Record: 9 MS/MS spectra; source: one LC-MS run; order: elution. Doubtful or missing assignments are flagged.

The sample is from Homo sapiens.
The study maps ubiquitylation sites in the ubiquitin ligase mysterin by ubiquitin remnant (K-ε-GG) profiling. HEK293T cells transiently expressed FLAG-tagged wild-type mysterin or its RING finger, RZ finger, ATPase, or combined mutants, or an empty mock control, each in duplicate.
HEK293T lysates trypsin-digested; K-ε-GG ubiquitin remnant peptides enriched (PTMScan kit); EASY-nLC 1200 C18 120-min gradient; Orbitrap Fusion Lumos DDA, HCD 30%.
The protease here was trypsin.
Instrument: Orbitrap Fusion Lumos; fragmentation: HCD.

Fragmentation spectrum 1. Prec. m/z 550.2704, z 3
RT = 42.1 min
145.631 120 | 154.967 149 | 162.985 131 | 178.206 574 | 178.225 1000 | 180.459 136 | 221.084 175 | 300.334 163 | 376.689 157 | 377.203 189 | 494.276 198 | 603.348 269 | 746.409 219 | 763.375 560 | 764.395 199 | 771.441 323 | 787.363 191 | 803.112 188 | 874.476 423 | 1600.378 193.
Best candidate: GTK[+114.0429]DSPSVC[+57.0215]SNLAAK (uncertain, 60%)
Neutral mass: 1647.789 Da
Interpreted peaks: 603.348 y6; 763.375 y7; 787.363 b7

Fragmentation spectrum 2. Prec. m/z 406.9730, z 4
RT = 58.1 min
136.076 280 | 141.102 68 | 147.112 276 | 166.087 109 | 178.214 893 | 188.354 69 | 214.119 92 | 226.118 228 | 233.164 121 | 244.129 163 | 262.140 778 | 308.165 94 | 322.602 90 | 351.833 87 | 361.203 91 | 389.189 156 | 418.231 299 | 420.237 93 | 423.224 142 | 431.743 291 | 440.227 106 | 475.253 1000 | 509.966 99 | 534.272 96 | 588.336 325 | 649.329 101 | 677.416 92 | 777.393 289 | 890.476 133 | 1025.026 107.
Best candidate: DKYK[+114.0429]QIFLGGVDK (favoured, 80%); or DK[+114.0429]YKQIFLGGVDK (outside chance, 15%)
The peaks do not settle the modification site.
Neutral mass: 1623.863 Da
Interpreted peaks under the best match: 136.076 imm. Y; 147.112 y1; 214.119 GGV internal; 226.118 b2-H2O; 244.129 b2; 262.140 y2; 361.203 y3; 389.189 b3-H2O; 418.231 y4; 475.253 y5; 588.336 y6; 649.329 b4; 777.393 b5; 890.476 b6

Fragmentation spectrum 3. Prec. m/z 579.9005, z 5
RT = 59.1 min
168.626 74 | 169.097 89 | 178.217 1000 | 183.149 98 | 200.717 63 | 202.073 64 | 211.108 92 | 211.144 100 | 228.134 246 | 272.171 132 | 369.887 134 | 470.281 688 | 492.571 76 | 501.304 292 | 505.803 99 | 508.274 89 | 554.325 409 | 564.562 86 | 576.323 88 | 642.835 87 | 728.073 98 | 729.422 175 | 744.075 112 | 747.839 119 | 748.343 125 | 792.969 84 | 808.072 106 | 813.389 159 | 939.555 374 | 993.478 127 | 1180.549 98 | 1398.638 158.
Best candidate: VQYK[+114.0429]SNC[+57.0215]KPSTFAYPAPLEVPKEK (uncertain, 55%); or VQYKSNC[+57.0215]K[+114.0429]PSTFAYPAPLEVPKEK (outside chance, 35%)
The peaks do not settle the modification site.
From protein: 26S proteasome non-ATPase regulatory subunit 1 (PSMD1, Q99460); Neutral mass: 2894.466 Da
Interpreted peaks under the best match: 169.097 PA internal; 183.149 PL-CO internal; 211.108 b2-NH3; 211.144 PL internal; 228.134 b2; 369.887 y10^3; 470.281 y8^2; 501.304 y4; 505.803 y9^2; 554.325 y10^2; 729.422 y6; 813.389 b13^2; 939.555 y8

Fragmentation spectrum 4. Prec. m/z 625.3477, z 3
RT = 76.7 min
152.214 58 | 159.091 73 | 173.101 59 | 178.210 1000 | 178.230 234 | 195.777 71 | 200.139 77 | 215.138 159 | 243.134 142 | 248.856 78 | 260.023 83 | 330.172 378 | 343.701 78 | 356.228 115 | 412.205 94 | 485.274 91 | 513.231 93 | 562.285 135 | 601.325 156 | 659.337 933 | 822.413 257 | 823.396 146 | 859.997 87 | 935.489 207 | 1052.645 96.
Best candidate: ELLEK[+114.0429]LVLYPSAQEK (probable, 90%)
Mods: a diglycine remnant of ubiquitin on K5; Monoisotopic mass: 1873.0197 Da; Precursor error: +0.8 ppm; Bond coverage: 5 of 14; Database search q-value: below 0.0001; From protein: 2',5'-phosphodiesterase 12 (PDE12, Q6L8Q7); Neutral mass: 1873.021 Da
Interpreted peaks: 215.138 a2; 243.134 b2; 330.172 y6^2; 356.228 K[+114.0429]L internal; 485.274 LEK[+114.0429] internal; 513.231 PSAQE internal; 562.285 y5; 659.337 y6; 822.413 y7; 935.489 y8; 1052.645 b8

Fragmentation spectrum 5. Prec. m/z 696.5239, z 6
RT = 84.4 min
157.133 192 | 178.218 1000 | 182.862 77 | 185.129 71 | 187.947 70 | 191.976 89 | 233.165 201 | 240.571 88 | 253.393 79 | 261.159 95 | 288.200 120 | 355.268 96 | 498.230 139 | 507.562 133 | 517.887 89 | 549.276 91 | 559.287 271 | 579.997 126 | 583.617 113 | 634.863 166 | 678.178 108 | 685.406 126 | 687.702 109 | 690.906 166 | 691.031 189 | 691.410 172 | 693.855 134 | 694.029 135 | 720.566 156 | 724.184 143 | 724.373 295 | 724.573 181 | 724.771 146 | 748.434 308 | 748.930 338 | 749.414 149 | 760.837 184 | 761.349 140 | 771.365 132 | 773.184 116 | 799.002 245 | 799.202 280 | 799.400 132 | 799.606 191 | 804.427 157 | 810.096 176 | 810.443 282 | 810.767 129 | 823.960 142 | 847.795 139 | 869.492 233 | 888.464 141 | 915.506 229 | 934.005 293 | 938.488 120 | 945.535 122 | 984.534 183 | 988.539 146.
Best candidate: AIMKDPDDHTVC[+57.0215]HLLFANQTEK[+114.0429]DILLRPELEELR (probable, 90%)
Mods: carbamidomethylation on C12 and a diglycine remnant of ubiquitin on K22; Monoisotopic mass: 4173.0987 Da; Precursor error: +0.2 ppm; Bond coverage: 12 of 33; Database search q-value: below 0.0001; From protein: NADH-cytochrome b5 reductase 3 (CYB5R3, P00387); Neutral mass: 4173.100 Da
Interpreted peaks: 157.133 a2; 185.129 b2; 288.200 y2; 507.562 b13^3; 559.287 b5; 579.997 y13^3; 690.906 y11^2; 691.410 y11^2 iso1; 748.434 y12^2; 748.930 y12^2 iso1; 760.837 b13^2; 771.365 b7; 810.096 y19^3; 847.795 y20^3; 869.492 y13^2; 934.005 y14^2; 984.534 y15^2

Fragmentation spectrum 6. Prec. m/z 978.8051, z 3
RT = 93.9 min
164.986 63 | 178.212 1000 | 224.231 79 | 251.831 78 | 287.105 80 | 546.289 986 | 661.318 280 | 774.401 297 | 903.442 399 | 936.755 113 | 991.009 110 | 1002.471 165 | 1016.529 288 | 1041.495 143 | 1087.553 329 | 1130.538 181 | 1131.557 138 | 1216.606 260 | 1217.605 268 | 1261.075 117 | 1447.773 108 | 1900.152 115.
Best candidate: LK[+114.0429]MSNWQGAIDSC[+57.0215]LEALELDPSNTK (probable, 90%)
Mods: a diglycine remnant of ubiquitin on K2 and carbamidomethylation on C13; Monoisotopic mass: 2933.3899 Da; Precursor error: +1.2 ppm; Bond coverage: 9 of 24; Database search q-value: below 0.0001; From protein: Peptidyl-prolyl cis-trans isomerase D (PPID, Q08752); Neutral mass: 2933.393 Da
Interpreted peaks: 546.289 y5; 661.318 y6; 774.401 y7; 903.442 y8; 1002.471 b7; 1016.529 y9; 1041.495 b8-H2O; 1087.553 y10; 1130.538 b9; 1216.606 y11; 1217.605 y11 iso1

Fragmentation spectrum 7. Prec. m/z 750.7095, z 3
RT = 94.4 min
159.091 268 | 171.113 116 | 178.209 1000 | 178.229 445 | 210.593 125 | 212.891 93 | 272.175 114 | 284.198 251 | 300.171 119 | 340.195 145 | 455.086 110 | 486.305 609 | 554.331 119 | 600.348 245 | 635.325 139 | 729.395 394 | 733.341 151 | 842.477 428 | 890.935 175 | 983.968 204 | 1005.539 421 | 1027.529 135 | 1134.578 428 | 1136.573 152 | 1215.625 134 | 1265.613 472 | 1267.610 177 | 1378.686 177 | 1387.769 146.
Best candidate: GIIWGEDTLMEYLENPK[+114.0429]K (secure, 98%)
Mods: a diglycine remnant of ubiquitin on K17; Monoisotopic mass: 2249.1038 Da; Precursor error: +1.3 ppm; Bond coverage: 10 of 17; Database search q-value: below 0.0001; From protein: Cytochrome c (CYCS, P99999); Neutral mass: 2249.107 Da
Interpreted peaks: 159.091 imm. W; 171.113 b2; 272.175 IW-CO internal; 284.198 b3; 300.171 IW internal; 486.305 y3; 600.348 y4; 729.395 y5; 842.477 y6; 890.935 y14^2; 983.968 y15^2; 1005.539 y7; 1134.578 y8; 1265.613 y9

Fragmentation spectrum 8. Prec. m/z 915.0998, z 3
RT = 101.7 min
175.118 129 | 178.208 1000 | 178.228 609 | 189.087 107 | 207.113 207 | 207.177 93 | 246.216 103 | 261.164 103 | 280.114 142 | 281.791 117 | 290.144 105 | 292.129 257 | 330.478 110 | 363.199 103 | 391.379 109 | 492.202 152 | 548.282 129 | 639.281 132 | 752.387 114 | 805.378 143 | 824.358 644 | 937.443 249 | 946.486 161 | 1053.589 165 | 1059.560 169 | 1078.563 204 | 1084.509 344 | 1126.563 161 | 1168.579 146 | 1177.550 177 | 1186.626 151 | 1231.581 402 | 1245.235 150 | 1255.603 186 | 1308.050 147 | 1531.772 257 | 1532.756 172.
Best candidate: AYGVC[+57.0215]FVDTSLGK[+114.0429]FFIGQFSDDR (probable, 90%)
Mods: carbamidomethylation on C5 and a diglycine remnant of ubiquitin on K13; Monoisotopic mass: 2742.2748 Da; Precursor error: +1.0 ppm; Bond coverage: 9 of 22; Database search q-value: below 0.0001; From protein: DNA mismatch repair protein Msh6 (MSH6, P52701); Neutral mass: 2742.278 Da
Interpreted peaks: 175.118 y1; 207.113 a2; 290.144 y2; 292.129 b3; 492.202 y4; 639.281 y5; 824.358 y7; 937.443 y8; 1084.509 y9; 1126.563 b19^2; 1231.581 y10

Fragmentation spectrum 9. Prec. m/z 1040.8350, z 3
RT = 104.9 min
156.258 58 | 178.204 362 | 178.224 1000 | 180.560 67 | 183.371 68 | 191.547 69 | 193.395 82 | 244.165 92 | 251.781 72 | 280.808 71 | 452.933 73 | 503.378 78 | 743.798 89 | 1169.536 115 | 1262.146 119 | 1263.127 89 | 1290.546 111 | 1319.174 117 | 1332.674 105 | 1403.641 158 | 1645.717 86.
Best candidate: FPDGFEK[+114.0429]FSPPILQLDEVDFYYDPK (uncertain, 60%)
Neutral mass: 3119.483 Da
Interpreted peaks: 244.165 y2; 1169.536 b9; 1290.546 y10; 1403.641 y11